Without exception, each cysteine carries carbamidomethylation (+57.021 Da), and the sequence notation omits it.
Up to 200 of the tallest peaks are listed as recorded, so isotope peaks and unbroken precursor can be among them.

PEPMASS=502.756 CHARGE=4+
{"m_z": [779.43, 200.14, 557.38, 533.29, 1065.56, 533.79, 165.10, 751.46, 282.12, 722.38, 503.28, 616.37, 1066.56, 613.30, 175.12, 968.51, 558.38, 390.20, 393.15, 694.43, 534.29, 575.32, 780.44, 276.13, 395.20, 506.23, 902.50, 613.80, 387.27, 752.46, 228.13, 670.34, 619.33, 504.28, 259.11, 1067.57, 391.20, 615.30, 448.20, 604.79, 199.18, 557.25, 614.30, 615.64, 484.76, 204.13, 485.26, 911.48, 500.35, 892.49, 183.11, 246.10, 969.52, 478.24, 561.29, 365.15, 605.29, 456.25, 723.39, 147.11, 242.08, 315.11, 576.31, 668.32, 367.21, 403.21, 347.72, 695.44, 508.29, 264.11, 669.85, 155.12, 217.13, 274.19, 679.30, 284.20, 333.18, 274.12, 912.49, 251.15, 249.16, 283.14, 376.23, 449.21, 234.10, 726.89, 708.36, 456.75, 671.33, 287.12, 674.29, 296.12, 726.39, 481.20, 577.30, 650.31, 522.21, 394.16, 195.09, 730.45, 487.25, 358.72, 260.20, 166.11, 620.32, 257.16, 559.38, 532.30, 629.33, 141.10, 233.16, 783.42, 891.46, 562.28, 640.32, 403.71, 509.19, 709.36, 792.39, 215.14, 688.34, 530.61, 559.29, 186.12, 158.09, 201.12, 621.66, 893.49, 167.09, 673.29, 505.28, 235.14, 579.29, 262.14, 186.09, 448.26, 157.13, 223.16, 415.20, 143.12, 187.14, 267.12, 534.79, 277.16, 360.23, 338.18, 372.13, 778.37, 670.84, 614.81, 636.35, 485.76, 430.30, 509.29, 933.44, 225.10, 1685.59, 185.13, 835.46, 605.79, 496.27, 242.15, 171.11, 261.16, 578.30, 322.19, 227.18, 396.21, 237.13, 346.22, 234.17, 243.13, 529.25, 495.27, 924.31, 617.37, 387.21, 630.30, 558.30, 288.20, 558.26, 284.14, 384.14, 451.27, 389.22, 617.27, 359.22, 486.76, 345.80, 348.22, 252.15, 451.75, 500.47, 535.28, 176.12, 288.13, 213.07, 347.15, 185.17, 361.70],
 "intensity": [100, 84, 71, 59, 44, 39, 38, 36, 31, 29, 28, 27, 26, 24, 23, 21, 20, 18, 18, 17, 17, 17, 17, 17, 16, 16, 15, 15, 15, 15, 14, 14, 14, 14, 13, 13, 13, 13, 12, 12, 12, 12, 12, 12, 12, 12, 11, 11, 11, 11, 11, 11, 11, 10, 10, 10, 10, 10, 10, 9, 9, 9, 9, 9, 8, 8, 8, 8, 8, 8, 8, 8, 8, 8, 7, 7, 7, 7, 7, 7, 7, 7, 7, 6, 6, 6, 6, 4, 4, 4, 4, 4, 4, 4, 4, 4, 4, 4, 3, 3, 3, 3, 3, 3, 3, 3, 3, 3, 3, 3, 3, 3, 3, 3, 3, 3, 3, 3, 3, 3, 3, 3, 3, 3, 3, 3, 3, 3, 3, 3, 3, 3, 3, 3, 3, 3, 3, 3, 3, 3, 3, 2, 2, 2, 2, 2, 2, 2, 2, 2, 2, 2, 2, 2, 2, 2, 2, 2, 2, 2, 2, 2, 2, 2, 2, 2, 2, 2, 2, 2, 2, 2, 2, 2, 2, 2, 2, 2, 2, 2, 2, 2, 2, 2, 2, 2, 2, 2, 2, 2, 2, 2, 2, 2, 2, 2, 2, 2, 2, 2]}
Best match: FQGSHLLCPGCGHGIIVR
How sure: near certain, 99%
Modifications: only the fixed ones
Bonds covered: 15 of 17
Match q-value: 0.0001
Measured neutral mass: 2006.995 Da
Peak identities:
y(1)-NH3 158.09
y(1) 175.12
y(1) M+1 176.12
y(2)-NH3 257.16
b(2)-NH3 259.11
internal-GSH-H2O 264.11
y(2) 274.19
b(2) 276.13
internal-GSH 282.12
internal-GII 284.20
internal-CPG 315.11
internal-SHL 338.18
y(6) 2+ 347.72
y(6) 2+ M+1 348.22
internal-PGCG 372.13
y(7) 2+ 376.23
internal-LLC 387.21
y(3) 387.27
internal-GSHL 395.20
internal-GSHL M+1 396.21
internal-SHLL 451.27
y(8) 2+ 456.25
y(8) 2+ M+1 456.75
y(9) 2+ 484.76
y(9) 2+ M+1 485.26
y(9) 2+ M+2 485.76
y(4) 500.35
internal-PGCGH 509.19
a(5) 529.25
y(10) 2+ 533.29
y(10) 2+ M+1 533.79
y(10) 2+ M+2 534.29
y(10) 2+ M+3 534.79
b(5) 557.25
y(5) 557.38
y(5) M+1 558.38
y(15) 3+ 559.29
y(5) M+2 559.38
y(11)-NH3 2+ 604.79
y(11)-NH3 2+ M+1 605.29
y(11)-NH3 2+ M+2 605.79
y(11) 2+ 613.30
y(11) 2+ M+1 613.80
y(11) 2+ M+2 614.30
y(12) 2+ 669.85
b(6) 670.34
y(6) 694.43
y(6) M+1 695.44
y(13) 2+ 726.39
y(13) 2+ M+1 726.89
y(7) 751.46
y(7) M+1 752.46
b(7) 783.42
y(8) 911.48
y(8) M+1 912.49
y(9) 968.51
y(9) M+1 969.52
y(10) 1065.56
y(10) M+1 1066.56
y(10) M+2 1067.57

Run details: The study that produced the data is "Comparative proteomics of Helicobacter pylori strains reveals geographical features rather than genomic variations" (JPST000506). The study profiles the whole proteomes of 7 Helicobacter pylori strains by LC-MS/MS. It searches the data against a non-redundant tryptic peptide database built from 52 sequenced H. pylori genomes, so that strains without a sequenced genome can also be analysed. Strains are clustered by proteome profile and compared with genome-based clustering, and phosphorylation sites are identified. Recorded for this sample: organism: Helicobacter pylori. Protein cleavage by trypsin.